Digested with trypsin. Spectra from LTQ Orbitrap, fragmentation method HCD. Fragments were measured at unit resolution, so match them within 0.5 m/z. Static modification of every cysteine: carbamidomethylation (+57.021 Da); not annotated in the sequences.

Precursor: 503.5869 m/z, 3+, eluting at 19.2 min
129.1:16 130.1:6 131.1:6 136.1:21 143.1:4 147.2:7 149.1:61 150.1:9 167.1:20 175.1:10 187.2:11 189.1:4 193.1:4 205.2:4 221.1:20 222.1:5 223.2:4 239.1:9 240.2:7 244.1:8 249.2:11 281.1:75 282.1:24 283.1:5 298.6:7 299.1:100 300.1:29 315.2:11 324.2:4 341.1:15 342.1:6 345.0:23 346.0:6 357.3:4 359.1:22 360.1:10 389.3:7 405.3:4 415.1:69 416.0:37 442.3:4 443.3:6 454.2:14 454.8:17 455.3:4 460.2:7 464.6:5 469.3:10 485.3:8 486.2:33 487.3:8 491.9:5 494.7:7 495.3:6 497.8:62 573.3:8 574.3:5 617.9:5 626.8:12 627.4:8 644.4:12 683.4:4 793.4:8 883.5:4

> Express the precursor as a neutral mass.
1507.739 Da, from (m/z − 1.00728) × 3.

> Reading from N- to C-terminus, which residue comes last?
That is arginine (R).

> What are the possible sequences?
QQSDRYSASPTLR (confidence 0.99)

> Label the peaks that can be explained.
136.1	imm(Y)
175.1	y1
239.1	b2-H2O
486.2	y4
487.3	y4 13C
497.8	p-H2O^3
573.3	y5
626.8	y11^2
644.4	y6